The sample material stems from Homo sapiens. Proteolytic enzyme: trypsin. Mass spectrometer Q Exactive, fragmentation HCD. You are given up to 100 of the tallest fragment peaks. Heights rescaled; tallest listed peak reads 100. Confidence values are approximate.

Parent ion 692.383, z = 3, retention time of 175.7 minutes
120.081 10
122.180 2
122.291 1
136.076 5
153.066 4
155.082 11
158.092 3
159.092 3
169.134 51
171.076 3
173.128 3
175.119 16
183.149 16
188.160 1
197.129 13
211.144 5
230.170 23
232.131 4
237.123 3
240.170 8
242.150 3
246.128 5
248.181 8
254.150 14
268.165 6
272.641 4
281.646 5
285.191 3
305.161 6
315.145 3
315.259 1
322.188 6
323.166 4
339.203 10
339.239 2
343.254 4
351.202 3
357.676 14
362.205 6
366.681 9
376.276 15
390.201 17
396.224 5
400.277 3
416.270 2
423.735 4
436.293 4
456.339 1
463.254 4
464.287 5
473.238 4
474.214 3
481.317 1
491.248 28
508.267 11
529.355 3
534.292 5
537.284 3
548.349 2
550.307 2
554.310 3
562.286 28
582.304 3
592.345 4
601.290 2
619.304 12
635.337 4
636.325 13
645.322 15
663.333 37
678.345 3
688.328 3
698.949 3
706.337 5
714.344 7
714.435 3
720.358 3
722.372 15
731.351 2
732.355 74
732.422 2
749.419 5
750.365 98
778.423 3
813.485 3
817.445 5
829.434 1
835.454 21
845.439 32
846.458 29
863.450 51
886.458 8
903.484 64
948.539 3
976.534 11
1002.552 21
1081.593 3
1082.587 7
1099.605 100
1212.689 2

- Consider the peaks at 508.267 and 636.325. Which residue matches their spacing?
  Difference 128.058, in line with glutamine (Q) (residue mass 128.059).

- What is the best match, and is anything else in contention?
  [+229.1629]-C[+57.0215]TATSLIPVGPIQWFR
P(correct): 0.99

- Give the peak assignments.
  120.081 [immonium F] | 155.082 [GP internal] | 158.092 [y1-NH3] | 159.092 [immonium W] | 169.134 [PV-CO internal] | 175.119 [y1] | 183.149 [IP-CO internal] | 197.129 [PV internal] | 211.144 [IP internal] | 230.170 [whole tag] | 242.150 [IQ internal] | 254.150 [PVG internal] | 268.165 [GPI internal] | 305.161 [y2-NH3] | 315.145 [QW internal] | 322.188 [y2] | 339.203 [PIQ internal] | 351.202 [PVGP internal] | 362.205 [a1] | 390.201 [b1] | 396.224 [GPIQ internal] | 423.735 [y6^2+] | 463.254 [a2] | 464.287 [PVGPI internal] | 473.238 [b2-H2O] | 491.248 [b2] | 508.267 [y3] | 534.292 [a3] | 550.307 [y9^2+] | 562.286 [b3] | 592.345 [PVGPIQ internal] | 619.304 [y4-NH3] | 635.337 [a4] | 636.325 [y4] | 645.322 [b4-H2O] | 663.333 [b4] | 722.372 [a5] | 732.355 [b5-H2O] | 750.365 [b5] | 829.434 [y6-NH3] | 835.454 [a6] | 845.439 [b6-H2O] | 846.458 [y6] | 863.450 [b6] | 886.458 [y7-NH3] | 903.484 [y7] | 948.539 [a7] | 976.534 [b7] | 1002.552 [y8] | 1082.587 [y9-NH3] | 1099.605 [y9] | 1212.689 [y10]

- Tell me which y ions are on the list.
  y1, y2, y3, y4, y6, y7, y8, y9 and y10.

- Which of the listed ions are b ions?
  b1, b2, b3, b4, b5, b6 and b7.

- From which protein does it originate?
  Tyrosine-protein phosphatase non-receptor type substrate 1 (SIRPA, P78324), residues 55 to 70.